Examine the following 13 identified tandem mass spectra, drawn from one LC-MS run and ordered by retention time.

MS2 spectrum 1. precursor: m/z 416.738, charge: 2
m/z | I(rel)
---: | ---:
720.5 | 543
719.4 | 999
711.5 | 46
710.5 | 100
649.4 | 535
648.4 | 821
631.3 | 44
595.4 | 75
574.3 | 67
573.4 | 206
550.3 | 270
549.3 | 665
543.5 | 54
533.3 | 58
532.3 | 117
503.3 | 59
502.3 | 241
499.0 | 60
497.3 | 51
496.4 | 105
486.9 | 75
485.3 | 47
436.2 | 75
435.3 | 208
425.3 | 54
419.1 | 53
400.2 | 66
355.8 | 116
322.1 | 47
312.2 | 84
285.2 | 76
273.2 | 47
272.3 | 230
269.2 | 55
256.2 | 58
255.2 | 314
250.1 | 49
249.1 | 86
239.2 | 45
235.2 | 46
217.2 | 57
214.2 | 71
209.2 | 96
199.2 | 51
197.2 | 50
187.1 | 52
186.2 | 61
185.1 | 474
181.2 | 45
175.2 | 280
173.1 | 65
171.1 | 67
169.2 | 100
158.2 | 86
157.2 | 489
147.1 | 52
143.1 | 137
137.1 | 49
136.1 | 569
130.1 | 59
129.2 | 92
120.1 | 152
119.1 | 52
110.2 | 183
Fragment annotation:
136.1	imm(Y)
157.2	a2
175.2	y1
185.1	b2
255.2	y2-NH3
272.3	y2
435.3	y3
436.2	y3 isotope
532.3	y4-NH3
549.3	y4
550.3	y4 isotope
631.3	y5-NH3
648.4	y5
719.4	y6
720.5	y6 isotope
Call: IAVNYPR [very high, 99%]
PTMs: none
Order not fixed by the main ion series: none

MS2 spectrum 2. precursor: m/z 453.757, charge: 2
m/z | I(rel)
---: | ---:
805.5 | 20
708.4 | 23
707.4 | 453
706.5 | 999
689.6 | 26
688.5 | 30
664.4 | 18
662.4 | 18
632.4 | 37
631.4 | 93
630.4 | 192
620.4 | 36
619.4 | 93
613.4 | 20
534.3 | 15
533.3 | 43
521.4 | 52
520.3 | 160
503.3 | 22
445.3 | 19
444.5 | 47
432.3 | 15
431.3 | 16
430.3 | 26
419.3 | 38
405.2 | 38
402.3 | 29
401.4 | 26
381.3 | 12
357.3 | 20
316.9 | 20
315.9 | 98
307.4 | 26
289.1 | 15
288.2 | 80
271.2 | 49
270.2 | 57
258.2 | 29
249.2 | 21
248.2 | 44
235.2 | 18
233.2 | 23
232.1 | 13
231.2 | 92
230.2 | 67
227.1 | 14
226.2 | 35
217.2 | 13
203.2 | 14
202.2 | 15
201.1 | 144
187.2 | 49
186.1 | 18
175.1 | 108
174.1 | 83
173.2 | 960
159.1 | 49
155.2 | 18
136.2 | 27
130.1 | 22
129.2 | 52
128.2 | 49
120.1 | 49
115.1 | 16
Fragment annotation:
173.2	a2
175.1	y1
201.1	b2
402.3	y3-NH3
419.3	y3
503.3	y4-NH3
520.3	y4
521.4	y4 isotope
619.4	y5
620.4	y5 isotope
688.5	y6-H2O
706.5	y6
707.4	y6 isotope
805.5	y7
Call: TVSVTMIR [very high, 99%]
PTMs: none
Order not fixed by the main ion series: M6-I7

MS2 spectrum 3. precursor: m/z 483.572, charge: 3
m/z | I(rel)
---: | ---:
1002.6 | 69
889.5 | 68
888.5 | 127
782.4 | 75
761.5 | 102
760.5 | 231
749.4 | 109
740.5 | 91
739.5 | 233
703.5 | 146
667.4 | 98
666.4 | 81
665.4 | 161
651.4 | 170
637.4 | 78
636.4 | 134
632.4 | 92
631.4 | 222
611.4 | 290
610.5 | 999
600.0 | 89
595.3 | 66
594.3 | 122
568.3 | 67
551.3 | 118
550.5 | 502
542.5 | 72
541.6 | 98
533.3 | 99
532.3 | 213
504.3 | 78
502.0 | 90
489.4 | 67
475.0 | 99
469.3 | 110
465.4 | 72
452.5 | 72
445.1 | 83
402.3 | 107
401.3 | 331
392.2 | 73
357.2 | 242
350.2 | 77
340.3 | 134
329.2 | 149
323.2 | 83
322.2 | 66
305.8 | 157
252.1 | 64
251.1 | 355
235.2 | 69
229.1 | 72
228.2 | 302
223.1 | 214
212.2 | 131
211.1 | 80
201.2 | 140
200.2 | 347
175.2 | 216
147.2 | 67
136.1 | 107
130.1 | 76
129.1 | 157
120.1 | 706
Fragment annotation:
120.1	imm(F)
175.2	y1
223.1	a2
251.1	b2
322.2	a3
350.2	b3
401.3	y3
402.3	y3 isotope
445.1	y7++
502.0	y8++
532.3	y4
533.3	y4 isotope
550.5	y9++
600.0	y10++
631.4	y5
632.4	y5 isotope
651.4	y11++
760.5	y6
761.5	y6 isotope
888.5	y7
889.5	y7 isotope
1002.6	y8
Call: FCVPNKEVMPER [high, 90%]

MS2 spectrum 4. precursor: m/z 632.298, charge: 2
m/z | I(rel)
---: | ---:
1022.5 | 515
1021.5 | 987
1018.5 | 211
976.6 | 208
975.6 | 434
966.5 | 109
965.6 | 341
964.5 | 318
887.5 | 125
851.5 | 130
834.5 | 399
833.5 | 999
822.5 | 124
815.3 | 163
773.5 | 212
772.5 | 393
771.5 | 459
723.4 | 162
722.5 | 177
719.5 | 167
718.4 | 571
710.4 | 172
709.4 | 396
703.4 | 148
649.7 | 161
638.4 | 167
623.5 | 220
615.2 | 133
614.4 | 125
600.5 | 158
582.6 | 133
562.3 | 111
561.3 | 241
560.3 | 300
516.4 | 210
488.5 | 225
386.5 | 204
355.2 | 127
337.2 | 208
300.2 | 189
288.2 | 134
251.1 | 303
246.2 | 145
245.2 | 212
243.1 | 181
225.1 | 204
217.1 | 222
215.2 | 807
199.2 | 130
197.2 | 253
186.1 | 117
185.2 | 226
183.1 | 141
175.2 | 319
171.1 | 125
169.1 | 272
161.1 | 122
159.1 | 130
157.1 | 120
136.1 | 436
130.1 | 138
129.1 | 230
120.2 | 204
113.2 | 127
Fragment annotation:
157.1	y1-H2O
175.2	y1
215.2	a2
225.1	b2-H2O
243.1	b2
288.2	y2
300.2	b3
516.4	y4
614.4	y5-NH3
615.2	b6-H2O
623.5	p-H2O++
718.4	y6
719.5	y6 isotope
833.5	y7
834.5	y7 isotope
964.5	y8
1021.5	y9
1022.5	y9 isotope
Call: ELGMDSDEVLR [very high, 99%]
PTMs: none
Order not fixed by the main ion series: E1-L2, S6-D7, E8-V9

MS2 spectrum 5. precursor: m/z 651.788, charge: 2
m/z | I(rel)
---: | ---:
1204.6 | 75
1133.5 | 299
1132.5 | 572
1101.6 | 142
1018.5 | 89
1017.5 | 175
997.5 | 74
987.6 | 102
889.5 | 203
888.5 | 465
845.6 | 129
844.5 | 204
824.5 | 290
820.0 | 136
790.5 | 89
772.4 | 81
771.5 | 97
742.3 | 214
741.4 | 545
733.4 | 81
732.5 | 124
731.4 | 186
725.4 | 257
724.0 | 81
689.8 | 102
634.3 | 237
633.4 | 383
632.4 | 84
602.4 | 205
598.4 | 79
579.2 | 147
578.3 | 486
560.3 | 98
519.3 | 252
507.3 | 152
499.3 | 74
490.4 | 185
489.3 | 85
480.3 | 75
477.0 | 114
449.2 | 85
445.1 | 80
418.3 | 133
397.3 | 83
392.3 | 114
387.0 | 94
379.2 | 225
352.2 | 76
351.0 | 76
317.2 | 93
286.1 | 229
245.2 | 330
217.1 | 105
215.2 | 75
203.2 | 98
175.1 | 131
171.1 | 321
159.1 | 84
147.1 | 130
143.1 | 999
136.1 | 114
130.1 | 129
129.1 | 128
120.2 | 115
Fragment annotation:
120.2	imm(F)
129.1	y1-H2O
130.1	y1-NH3
136.1	imm(Y)
143.1	a2
147.1	y1
171.1	b2
286.1	b3
379.2	y3
397.3	b4-H2O
507.3	y4
560.3	y5-H2O
578.3	y5
579.2	y5 isotope
725.4	b6
741.4	y6
742.3	y6 isotope
888.5	y7
889.5	y7 isotope
1017.5	y8
1018.5	y8 isotope
1132.5	y9
1133.5	y9 isotope
Call: GIDEFYAQCEK [high, 90%]

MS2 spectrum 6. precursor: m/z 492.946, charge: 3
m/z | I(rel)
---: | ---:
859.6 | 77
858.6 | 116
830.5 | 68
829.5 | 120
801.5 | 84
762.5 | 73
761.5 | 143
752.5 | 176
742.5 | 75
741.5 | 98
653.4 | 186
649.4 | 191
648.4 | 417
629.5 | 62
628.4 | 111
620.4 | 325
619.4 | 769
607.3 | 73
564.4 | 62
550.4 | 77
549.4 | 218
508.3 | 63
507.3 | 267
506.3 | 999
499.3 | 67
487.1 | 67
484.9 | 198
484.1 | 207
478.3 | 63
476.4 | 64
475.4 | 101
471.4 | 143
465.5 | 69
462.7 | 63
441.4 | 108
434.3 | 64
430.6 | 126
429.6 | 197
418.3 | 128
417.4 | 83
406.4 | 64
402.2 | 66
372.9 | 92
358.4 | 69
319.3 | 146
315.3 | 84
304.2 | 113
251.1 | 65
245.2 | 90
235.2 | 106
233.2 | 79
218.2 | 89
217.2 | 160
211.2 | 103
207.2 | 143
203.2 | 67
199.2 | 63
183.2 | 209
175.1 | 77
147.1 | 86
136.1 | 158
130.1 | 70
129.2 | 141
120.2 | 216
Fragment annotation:
120.2	imm(F)
129.2	a1 or y1-H2O
147.1	y1
218.2	y2
304.2	b2
319.3	y3
406.4	b7-H2O++
418.3	y4
506.3	b4
507.3	b4 isotope
549.4	y5
550.4	y5 isotope
619.4	b5
620.4	b5 isotope
648.4	y6
649.4	y6 isotope
761.5	y7
762.5	y7 isotope
829.5	b7
830.5	b7 isotope
858.6	y8
859.6	y8 isotope
Call: RFSDIPIVMVTAK [very high, 99%]
PTMs: none
Order not fixed by the main ion series: R1-F2, S3-D4

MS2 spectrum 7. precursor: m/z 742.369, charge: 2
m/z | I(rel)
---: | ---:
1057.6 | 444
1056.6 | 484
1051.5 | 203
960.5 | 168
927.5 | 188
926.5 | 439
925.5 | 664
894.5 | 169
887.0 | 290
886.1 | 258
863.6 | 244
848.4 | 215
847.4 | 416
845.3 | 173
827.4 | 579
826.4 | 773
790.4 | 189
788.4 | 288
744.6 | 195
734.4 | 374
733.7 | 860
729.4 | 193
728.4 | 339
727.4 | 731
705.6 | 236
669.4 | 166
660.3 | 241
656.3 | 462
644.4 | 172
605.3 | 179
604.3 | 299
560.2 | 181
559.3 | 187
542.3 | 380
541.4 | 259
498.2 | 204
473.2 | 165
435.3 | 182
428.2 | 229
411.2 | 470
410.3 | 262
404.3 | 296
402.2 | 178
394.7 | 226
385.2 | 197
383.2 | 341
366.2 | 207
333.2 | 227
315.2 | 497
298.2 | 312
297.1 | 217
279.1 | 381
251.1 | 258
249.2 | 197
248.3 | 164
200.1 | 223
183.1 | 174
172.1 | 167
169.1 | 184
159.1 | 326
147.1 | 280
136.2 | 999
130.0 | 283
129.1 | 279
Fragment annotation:
129.1	y1-H2O
147.1	y1
172.1	a2
183.1	b2-NH3
200.1	b2
248.3	y2
297.1	b3-H2O
298.2	b3-NH3
315.2	b3
410.3	b4-H2O
411.2	b4-NH3
428.2	b4
498.2	y4
541.4	b5-H2O
542.3	b5-NH3
559.3	b5
656.3	y6
727.4	y7
728.4	y7 isotope
733.7	p-H2O++
826.4	y8
925.5	y9
926.5	y9 isotope
1056.6	y10
Call: QADLMVVAGTCFTK [high, 90%]

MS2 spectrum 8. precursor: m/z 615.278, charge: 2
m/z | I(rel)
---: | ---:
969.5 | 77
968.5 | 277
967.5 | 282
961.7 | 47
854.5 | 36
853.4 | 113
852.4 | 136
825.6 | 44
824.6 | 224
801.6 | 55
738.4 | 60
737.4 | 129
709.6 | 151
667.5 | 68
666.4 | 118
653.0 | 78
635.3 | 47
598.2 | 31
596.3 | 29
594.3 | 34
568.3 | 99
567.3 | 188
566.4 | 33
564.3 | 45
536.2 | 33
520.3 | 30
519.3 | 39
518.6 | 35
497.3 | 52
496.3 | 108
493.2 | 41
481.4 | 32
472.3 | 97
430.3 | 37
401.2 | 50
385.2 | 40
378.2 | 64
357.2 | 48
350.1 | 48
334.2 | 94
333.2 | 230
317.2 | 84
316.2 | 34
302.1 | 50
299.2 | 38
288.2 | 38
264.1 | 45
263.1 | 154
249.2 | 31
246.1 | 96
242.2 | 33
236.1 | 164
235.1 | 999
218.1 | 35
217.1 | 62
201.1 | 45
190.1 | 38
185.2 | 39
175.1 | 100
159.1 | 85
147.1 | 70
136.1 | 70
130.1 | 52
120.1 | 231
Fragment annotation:
120.1	imm(F)
130.1	y1-NH3
136.1	imm(Y)
147.1	y1
159.1	imm(W)
235.1	a2
246.1	b2-NH3
263.1	b2
316.2	y2-NH3
333.2	y2
350.1	a3
378.2	b3
493.2	b4
496.3	y3
536.2	a5
564.3	b5
567.3	y4
635.3	a6
666.4	y5
737.4	y6
738.4	y6 isotope
852.4	y7
967.5	y8
Call: DFDDAVAYWK [very high, 99%]
PTMs: none
Order not fixed by the main ion series: D1-F2

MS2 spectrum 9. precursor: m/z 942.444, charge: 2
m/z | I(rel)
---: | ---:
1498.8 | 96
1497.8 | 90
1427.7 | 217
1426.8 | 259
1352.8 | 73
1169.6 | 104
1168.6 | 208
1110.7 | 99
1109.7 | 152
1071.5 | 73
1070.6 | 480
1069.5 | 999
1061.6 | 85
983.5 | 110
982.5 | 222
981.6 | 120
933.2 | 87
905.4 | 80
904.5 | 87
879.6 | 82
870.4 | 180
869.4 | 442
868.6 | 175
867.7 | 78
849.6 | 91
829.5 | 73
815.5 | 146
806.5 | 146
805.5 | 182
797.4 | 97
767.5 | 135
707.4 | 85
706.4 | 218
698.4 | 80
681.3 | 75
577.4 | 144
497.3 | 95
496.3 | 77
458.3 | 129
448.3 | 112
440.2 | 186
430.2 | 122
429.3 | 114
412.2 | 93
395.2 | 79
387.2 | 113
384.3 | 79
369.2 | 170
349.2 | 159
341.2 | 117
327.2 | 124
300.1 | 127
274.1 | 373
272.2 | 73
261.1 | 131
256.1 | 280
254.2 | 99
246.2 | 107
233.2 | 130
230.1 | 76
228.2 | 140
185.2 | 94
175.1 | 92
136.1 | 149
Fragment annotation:
136.1	imm(Y)
175.1	y1
228.2	y2-H2O
246.2	a3 or y2
256.1	b3-H2O
274.1	b3
349.2	y3
369.2	b4-H2O
387.2	b4
430.2	a5 or y4-H2O
440.2	b5-H2O
448.3	y4
458.3	b5
497.3	b6-H2O
577.4	y5
698.4	b8-H2O
706.4	y6
707.4	y6 isotope
797.4	b9-H2O
815.5	b9
869.4	y7
870.4	y7 isotope
982.5	y8
983.5	y8 isotope
1069.5	y9
1070.6	y9 isotope
1168.6	y10
1169.6	y10 isotope
1352.8	y12-NH3
1426.8	y13
1427.7	y13 isotope
1497.8	y14
1498.8	y14 isotope
Call: DGTLAGSNVSLYEEVCAR [high, 90%]

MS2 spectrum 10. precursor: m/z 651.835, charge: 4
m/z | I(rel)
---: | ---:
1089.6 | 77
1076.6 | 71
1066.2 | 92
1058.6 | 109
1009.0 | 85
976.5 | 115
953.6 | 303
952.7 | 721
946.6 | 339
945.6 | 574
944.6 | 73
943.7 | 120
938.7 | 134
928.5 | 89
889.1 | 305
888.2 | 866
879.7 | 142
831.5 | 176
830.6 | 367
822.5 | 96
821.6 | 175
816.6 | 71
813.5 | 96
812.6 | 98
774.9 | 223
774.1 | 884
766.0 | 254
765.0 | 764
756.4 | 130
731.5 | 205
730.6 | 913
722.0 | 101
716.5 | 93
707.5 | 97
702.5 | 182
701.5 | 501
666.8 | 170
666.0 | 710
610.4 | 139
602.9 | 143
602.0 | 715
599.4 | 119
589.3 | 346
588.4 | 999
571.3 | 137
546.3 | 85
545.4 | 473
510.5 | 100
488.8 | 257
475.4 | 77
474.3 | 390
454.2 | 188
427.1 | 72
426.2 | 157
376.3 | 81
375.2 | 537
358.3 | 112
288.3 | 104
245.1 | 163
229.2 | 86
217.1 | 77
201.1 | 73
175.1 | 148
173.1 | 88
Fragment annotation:
175.1	y1
288.3	y2
358.3	y3-NH3
375.2	y3
376.3	y3 isotope
454.2	b4
474.3	y4
475.4	y4 isotope
488.8	b9++
545.4	b10++
571.3	y5-NH3
588.4	y5
589.3	y5 isotope
602.0	b11++
666.0	b12++
701.5	y6
702.5	y6 isotope
707.5	b6
730.6	b13++
765.0	b14-H2O++
774.1	b14++
812.6	y7-H2O
821.6	b15-H2O++
830.6	y7 or b15++
888.2	b16++
928.5	y8-NH3
943.7	b17-H2O++
945.6	y8
946.6	y8 isotope
952.7	b17++
976.5	b9
1009.0	b18++
1058.6	y9
1066.2	b19++
1089.6	b10
Call: MANHPRPGDIIQESLDELNVSLR [very high, 99%]
PTMs: none
Order not fixed by the main ion series: M1-H4, P5-R6, P7-D9

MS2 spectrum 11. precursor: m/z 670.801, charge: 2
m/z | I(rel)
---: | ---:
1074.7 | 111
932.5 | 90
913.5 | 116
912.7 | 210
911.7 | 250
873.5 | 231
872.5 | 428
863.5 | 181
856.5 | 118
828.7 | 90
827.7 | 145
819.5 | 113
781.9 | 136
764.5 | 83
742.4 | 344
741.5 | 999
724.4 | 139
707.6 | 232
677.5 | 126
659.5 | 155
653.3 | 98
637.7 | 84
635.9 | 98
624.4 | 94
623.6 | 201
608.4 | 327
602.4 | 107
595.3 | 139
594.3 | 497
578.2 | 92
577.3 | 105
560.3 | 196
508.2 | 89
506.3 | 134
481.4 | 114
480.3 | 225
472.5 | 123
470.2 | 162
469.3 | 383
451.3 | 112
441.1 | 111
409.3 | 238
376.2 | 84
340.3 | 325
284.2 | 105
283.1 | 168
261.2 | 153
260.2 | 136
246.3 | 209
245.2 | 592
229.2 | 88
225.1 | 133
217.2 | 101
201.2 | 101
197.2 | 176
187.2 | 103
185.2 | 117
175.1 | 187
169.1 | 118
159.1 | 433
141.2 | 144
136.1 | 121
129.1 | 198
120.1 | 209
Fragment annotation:
120.1	imm(F)
136.1	imm(Y)
175.1	y1
197.2	a2
225.1	b2
229.2	y2-NH3
340.3	b3
409.3	y3
451.3	b4-H2O
469.3	b4
470.2	b4 isotope
480.3	y4
577.3	y5-NH3
594.3	y5
595.3	y5 isotope
724.4	y6-NH3
741.5	y6
742.4	y6 isotope
872.5	y7
873.5	y7 isotope
932.5	b8
Call: [Gln->pyro-Glu]-QIDEMFNAYAR [very high, 99%]
PTMs: cyclisation to pyroglutamate on the N-terminus
Order not fixed by the main ion series: Q1-I2, Y9-A10

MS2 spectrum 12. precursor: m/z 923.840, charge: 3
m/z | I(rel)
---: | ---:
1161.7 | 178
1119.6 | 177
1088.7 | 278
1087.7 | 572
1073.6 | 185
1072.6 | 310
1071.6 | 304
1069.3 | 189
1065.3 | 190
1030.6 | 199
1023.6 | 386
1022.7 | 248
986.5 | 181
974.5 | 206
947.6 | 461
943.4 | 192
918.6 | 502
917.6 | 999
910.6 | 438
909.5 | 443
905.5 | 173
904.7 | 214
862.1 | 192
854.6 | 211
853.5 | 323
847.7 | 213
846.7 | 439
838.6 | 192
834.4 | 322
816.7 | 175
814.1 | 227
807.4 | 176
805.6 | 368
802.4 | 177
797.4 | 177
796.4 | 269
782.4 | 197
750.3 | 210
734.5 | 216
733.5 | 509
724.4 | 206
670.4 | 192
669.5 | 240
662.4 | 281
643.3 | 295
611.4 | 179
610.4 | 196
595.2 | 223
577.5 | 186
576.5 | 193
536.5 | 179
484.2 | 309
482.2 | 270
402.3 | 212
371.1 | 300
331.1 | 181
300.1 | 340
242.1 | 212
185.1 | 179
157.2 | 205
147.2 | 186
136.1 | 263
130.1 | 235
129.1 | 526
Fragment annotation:
129.1	y1-H2O
147.2	y1
300.1	b3
402.3	y4
576.5	b11++
662.4	y6
733.5	y7
796.4	b8
797.4	b8 isotope
846.7	y8
847.7	y8 isotope
909.5	b9
917.6	y9
918.6	y9 isotope
1022.7	b10
1030.6	y10
1087.7	y11
1088.7	y11 isotope
Call: GEIKPGDVLIEATSGNTGIALAM[Oxidation]IAALK [very high, 99%]
PTMs: oxidation on M23
Order not fixed by the main ion series: G1-I3, K4-V8, A12-T17, M23-I24, A25-L27

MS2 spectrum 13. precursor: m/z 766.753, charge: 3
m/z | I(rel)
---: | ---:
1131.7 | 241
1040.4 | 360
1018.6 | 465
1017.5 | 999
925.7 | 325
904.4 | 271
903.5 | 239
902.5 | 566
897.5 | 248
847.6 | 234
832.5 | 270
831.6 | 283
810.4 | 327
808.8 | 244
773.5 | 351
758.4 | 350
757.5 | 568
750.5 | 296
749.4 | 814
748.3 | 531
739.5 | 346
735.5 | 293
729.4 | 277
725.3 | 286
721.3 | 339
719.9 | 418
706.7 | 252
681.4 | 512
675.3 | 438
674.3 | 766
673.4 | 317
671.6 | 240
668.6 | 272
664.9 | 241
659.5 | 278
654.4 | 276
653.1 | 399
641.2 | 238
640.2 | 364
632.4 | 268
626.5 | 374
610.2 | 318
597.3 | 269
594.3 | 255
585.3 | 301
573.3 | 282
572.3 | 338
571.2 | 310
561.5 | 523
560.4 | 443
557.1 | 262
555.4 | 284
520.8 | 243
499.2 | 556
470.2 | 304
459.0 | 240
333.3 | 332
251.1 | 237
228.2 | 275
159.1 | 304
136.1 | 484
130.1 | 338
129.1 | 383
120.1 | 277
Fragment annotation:
129.1	y1-H2O
228.2	b2
333.3	y3
520.8	b10++
555.4	b5
561.5	y5
626.5	b6
632.4	b12-H2O++
674.3	y6
675.3	y6 isotope
739.5	b7
773.5	y7
810.4	b8
897.5	a9
902.5	y8
903.5	y8 isotope
925.7	b9
1017.5	y9
1018.6	y9 isotope
1040.4	b10
Call: VKIDVAIADDQLDEVIDIVSK [very high, 99%]
PTMs: none
Order not fixed by the main ion series: V1-K2, I3-V5, Q11-L12, D17-I18, V19-K21

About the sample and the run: Protein digestion was performed with trypsin. Fragmentation: HCD; instrument: Orbitrap Fusion. Fragments were measured at unit resolution, so match them within 0.5 m/z.